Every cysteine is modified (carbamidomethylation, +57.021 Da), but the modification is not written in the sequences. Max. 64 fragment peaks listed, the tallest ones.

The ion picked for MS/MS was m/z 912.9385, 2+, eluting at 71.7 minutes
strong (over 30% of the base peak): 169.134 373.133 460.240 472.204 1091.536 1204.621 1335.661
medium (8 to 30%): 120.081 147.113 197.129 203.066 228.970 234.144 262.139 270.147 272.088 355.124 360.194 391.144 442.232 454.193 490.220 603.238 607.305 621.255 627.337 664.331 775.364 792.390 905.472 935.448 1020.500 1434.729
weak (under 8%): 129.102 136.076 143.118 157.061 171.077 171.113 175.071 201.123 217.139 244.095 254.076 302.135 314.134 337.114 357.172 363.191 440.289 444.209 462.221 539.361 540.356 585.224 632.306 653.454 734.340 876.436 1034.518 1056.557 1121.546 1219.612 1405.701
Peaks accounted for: F immonium = 120.081; y1-H2O = 129.102; y1 = 147.113; a2 = 175.071; int(TV) = 201.123; b2 = 203.066; y2 = 262.139; b3-H2O = 272.088; int(PTD) = 314.134; y3 = 363.191; b4-H2O = 373.133; b4 = 391.144; y4-H2O = 442.232; y4 = 460.240; b5-H2O = 472.204; b6-H2O = 603.238; y5 = 607.305; b6 = 621.255; y6 = 664.331; b7 = 734.340; y7-NH3 = 775.364; y7 = 792.390; y8 = 905.472; y9 = 1020.500; y10 = 1091.536; y11 = 1204.621; y12 = 1335.661; y13 = 1434.729
Putative peptide: N[Deamidated]SSTVMIADIQGFPTDK
Certainty: confident, 99%
Close rivals: none close
PTMs: deamidation on N1
Chemical formula: C78H125N19O29S
Monoisotopic mass: 1823.8611 Da
Precursor error: +0.7 ppm
Matched intensity: 63%
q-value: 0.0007

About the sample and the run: Sample conditions: organism: Metallosphaera javensis; material: whole cells; treatment: none (host monoculture). Protease: trypsin. Instrument: Orbitrap Exploris 480 (fragmentation by HCD).